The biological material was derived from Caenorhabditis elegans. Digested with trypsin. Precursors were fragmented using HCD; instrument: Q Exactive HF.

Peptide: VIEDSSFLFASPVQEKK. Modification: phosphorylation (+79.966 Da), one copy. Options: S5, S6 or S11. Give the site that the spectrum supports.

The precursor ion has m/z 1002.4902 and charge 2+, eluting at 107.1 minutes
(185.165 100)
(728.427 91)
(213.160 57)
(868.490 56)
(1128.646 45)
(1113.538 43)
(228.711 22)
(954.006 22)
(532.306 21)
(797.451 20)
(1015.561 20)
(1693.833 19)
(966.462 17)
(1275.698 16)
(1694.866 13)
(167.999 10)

On the basis of y8+ at 966.462 and y9+ at 1113.538, the site that fits is S11, not S6. S11, not S5, is consistent with y8+ at 966.462 and y9+ at 1113.538. The site is S11, and the peptide is written VIEDSSFLFAS[Phospho]PVQEKK.

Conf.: secure
Marked peaks:
ion	m/z
y4+	532.306
y6+ +PV	728.427
y8+ +AS[Phospho]	966.462
y9+ +F	1113.538
b2+ +VI	213.160
y7-H3PO4+	797.451
y8-H3PO4+	868.490
y9-H3PO4+	1015.561
y10-H3PO4+	1128.646
y11-H3PO4+	1275.698
y15-H3PO4+	1693.833
a2+	185.165